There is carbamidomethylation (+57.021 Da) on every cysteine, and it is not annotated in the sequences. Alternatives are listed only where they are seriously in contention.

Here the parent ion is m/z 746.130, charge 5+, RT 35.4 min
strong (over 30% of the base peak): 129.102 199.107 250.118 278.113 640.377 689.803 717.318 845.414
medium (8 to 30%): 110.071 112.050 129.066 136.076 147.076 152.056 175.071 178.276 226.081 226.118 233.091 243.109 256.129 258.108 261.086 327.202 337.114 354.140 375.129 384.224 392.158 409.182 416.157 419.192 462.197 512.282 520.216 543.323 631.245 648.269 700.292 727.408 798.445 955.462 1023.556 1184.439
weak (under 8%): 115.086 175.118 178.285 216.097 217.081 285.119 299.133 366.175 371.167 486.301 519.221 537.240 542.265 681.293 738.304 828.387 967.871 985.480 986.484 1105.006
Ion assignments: 110.07 immonium H, 129.10 y1-H2O, 147.08 a2, 175.07 b2, 258.11 b3-H2O, 486.30 y4, 512.28 y10²⁺, 543.32 y5, 640.38 y6, 727.41 y7, 798.45 y8, 1023.56 y10
Sequences that fit:
#1 SSTNSEFSEGQHQTPSSDSSGHGEDQPQASPGPNKK - 0.60
Observed mass: 3725.614 Da

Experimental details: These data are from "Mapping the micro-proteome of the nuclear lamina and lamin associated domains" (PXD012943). The origin of the sample is Mus musculus. Digestion was done with trypsin. MS2 spectra: HCD, acquired on LTQ Orbitrap.